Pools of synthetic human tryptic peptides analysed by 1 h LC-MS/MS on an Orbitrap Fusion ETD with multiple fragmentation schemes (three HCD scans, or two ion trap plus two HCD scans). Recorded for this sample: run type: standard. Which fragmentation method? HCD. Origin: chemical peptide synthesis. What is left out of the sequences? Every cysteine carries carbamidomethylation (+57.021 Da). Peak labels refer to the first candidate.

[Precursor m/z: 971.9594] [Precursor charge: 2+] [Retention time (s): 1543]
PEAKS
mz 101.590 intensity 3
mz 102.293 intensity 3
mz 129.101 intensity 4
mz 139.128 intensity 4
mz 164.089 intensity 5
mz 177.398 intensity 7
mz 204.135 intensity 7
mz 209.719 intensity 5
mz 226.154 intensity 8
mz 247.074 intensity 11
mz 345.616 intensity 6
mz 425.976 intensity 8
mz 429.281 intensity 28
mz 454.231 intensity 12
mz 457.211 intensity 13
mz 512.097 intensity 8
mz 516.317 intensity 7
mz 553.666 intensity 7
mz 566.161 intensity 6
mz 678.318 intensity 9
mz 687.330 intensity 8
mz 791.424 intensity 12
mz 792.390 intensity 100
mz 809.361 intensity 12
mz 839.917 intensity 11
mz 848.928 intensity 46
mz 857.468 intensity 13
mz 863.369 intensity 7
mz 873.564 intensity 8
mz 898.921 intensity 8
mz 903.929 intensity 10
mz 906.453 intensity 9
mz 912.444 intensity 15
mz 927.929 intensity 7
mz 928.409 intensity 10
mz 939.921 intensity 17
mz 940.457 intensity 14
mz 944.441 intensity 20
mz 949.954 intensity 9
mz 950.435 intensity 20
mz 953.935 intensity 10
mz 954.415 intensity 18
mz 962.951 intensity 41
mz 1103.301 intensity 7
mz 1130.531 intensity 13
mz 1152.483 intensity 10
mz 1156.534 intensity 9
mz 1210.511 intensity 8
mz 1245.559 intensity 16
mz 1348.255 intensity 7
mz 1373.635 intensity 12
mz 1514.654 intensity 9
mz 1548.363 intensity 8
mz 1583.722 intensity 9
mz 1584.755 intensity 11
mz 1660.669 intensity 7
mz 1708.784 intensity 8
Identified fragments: 129.101: y1-H2O, 204.135: y2, 226.154: PK internal, 247.074: b2, 429.281: y4, 454.231: PIQD internal, 457.211: b4, 516.317: y5, 678.318: y13-H2O++, 687.330: y13++, 791.424: y8, 792.390: y15++, 839.917: y16-H2O++, 848.928: y16++, 898.921: b17++, 906.453: y9, 962.951: parent-H2O++, 1130.531: y11, 1152.483: b10, 1245.559: y12, 1373.635: y13, 1514.654: b14
Candidate sequences:
- MDLPIQDSHDSSTSPKGK	near certain
PTMs: none
Mass error: -3.1 ppm
Matched intensity: 54%
Bonds covered: 12 of 17
Measured neutral mass: 1941.904 Da